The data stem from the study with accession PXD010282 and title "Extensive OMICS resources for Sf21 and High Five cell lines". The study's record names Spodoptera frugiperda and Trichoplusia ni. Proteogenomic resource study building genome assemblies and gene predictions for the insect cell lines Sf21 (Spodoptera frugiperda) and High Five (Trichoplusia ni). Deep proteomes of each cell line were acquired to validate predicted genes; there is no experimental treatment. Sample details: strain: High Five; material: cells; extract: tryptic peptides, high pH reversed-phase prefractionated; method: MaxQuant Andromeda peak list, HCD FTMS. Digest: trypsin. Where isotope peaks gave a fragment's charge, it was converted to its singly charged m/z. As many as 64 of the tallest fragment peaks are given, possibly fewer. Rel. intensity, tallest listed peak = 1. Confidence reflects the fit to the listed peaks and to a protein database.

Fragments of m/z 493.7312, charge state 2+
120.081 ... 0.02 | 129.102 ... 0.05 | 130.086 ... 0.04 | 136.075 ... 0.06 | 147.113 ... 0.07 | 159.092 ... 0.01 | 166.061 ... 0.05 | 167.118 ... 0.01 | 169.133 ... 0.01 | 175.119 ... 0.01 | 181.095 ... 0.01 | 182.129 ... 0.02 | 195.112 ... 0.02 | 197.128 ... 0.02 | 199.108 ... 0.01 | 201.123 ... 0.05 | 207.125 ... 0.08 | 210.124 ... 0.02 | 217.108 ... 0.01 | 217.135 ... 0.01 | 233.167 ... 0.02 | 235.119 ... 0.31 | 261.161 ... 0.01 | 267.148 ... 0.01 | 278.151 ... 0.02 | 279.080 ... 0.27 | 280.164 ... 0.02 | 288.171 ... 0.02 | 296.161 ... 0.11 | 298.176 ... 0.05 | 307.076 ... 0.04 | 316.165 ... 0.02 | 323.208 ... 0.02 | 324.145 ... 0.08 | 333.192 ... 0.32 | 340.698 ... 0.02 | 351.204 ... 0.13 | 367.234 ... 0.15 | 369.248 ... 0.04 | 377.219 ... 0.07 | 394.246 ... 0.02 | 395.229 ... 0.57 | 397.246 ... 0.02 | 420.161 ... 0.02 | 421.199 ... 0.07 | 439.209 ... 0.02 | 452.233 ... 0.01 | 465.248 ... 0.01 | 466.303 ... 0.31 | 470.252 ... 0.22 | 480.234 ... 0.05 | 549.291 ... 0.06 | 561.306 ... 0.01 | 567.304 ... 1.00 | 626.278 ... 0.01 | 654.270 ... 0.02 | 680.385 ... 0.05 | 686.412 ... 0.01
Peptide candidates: {"C[Pyro-carbamidomethyl]YLPHWK": "75%"}
Ions assigned: 567.304 (y4), 333.192 (y2), 235.119 (internal PH), 279.080 (a2), 470.252 (y3), 324.145 (internal HW), 207.125 (internal PH-CO), 147.113 (y1), 421.199 (internal PHW), 549.291 (y4-H2O), 136.075 (immonium Y), 680.385 (y5), 129.102 (y1-H2O), 307.076 (b2), 130.086 (y1-NH3), 316.165 (y2-NH3), 340.698 (y5++), 420.161 (b3), 654.270 (b5), 626.278 (a5), 159.092 (immonium W)